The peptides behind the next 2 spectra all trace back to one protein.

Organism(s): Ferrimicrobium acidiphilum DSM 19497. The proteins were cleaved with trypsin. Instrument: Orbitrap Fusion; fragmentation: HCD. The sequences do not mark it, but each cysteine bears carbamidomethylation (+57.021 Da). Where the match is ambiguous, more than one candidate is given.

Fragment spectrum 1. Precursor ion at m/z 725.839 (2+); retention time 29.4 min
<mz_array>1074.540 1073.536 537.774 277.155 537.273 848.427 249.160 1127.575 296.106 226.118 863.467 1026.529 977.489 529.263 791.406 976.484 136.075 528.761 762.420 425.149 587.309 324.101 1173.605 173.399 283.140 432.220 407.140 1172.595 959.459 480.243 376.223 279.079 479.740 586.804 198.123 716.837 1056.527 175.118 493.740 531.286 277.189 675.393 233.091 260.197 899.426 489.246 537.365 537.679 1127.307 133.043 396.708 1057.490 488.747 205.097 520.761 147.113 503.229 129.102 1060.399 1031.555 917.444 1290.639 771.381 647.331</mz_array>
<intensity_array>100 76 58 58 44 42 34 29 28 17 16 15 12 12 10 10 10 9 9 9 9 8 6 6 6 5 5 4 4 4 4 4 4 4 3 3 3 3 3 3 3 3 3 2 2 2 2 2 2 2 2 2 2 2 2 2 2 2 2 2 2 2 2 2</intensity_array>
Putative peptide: CYTYTSCAALLK (99%)
Fragment assignments: 147.113 -> y1, 260.197 -> y2, 675.393 -> y6, 762.420 -> y7, 863.467 -> y8, 1026.529 -> y9, 1127.575 -> y10, 1290.639 -> y11, 324.101 -> b2, 425.149 -> b3, 129.102 -> y1-H2O, 407.140 -> b3-H2O, 133.043 -> a1, 296.106 -> a2, 716.837 -> prec-H2O^2, 136.075 -> Y immonium
Probably mixed in: YLVPQGPYVQER [z=2] - 175.118 -> y1, 277.155 -> b2, 376.223 -> b3, 432.220 -> y3, 531.286 -> y4, 791.406 -> y6, 848.427 -> y7, 976.484 -> y8, 1073.536 -> y9

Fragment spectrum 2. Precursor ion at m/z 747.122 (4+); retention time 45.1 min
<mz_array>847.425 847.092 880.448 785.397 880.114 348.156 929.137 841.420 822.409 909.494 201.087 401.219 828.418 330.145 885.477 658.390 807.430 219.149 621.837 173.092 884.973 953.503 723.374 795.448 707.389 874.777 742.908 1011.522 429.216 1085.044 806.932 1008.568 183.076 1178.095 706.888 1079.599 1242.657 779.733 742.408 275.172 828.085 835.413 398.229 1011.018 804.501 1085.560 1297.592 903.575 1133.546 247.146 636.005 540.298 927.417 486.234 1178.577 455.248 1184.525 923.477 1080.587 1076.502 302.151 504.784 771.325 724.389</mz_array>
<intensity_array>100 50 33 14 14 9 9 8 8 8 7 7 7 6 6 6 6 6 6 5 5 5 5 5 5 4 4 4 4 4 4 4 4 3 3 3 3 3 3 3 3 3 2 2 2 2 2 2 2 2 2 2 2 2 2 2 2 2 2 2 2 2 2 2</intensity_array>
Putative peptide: EAFVGQWFDHGVEAGLYAVNHGGGVLGAK (99%)
Fragment assignments: 275.172 -> y3, 658.390 -> y8, 795.448 -> y9, 398.229 -> y9^2, 909.494 -> y10, 455.248 -> y10^2, 1008.568 -> y11, 504.784 -> y11^2, 1079.599 -> y12, 540.298 -> y12^2, 1242.657 -> y13, 621.837 -> y13^2, 706.888 -> y15^2, 742.408 -> y16^2, 806.932 -> y17^2, 884.973 -> y19^2, 953.503 -> y20^2, 636.005 -> y20^3, 1011.018 -> y21^2, 723.374 -> y22^3, 785.397 -> y23^3, 828.085 -> y24^3, 847.092 -> y25^3, 880.114 -> y26^3, 929.137 -> y27^3, 201.087 -> b2, 348.156 -> b3, 183.076 -> b2-H2O, 330.145 -> b3-H2O, 429.216 -> b4-H2O, 486.234 -> b5-H2O, 173.092 -> a2, 219.149 -> internal-FV-CO, 247.146 -> internal-FV, 707.389 -> y15^2 iso1, 742.908 -> y16^2 iso1, 807.430 -> y17^2 iso1, 828.418 -> y24^3 iso1, 847.425 -> y25^3 iso1, 880.448 -> y26^3 iso1, 885.477 -> y19^2 iso1, 1011.522 -> y21^2 iso1

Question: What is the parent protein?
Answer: Leucine-binding protein domain-containing protein (FEAC_21700, A0A0D8FSZ8).

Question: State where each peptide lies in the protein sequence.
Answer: EAFVGQWFDHGVEAGLYAVNHGGGVLGAK (66-94), CYTYTSCAALLK (371-382).

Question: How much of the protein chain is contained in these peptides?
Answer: Sequence coverage: 41/434 residues, 9%.